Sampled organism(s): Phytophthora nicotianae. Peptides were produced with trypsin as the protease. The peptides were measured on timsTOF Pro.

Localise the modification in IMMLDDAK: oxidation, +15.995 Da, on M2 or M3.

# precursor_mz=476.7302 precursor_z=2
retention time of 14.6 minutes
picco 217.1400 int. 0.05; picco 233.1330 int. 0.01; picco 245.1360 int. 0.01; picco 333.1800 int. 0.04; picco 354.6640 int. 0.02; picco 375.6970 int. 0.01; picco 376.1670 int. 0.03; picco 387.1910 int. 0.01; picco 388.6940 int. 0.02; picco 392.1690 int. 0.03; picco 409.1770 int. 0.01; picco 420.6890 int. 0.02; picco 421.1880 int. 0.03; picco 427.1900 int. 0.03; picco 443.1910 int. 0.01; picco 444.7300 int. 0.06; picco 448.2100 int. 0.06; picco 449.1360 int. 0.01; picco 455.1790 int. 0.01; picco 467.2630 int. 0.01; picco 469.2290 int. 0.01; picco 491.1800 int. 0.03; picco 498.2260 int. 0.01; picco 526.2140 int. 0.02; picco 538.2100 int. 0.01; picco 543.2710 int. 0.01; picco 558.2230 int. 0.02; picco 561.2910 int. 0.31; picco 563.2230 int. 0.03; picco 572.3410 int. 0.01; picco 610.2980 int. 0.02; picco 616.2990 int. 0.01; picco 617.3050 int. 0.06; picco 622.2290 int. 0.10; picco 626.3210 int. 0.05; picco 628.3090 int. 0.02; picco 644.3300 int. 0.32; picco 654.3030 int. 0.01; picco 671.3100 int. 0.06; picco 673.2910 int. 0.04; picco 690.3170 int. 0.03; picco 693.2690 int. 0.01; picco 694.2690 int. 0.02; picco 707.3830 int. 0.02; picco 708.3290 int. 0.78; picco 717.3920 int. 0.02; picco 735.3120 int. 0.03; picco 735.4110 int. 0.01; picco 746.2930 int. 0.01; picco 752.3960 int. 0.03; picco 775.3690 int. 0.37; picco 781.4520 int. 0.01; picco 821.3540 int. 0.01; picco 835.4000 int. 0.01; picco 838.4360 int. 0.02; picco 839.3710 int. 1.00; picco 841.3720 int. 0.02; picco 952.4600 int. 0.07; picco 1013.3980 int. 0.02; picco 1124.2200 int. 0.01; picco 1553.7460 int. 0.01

M3 carries the modification: IMM(+15.99)LDDAK. The ion evidence from b2 at 245.1360, y6++ at 354.6640 and y6 at 708.3290 matches a modified M3 and not a modification on M2.

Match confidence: 99%
Fragment annotation: a2 217.1400, b2 245.1360, y3 333.1800, y6++ 354.6640, b3 392.1690, prec-CH4SO++ 444.7300, y4 448.2100, y5-H2O 543.2710, y5 561.2910, y6-CH4SO 644.3300, b6-CH4SO 671.3100, y6-H2O 690.3170, y6 708.3290, b6 735.3120, y7-CH4SO 775.3690, y7-H2O 821.3540, y7 839.3710, prec 952.4600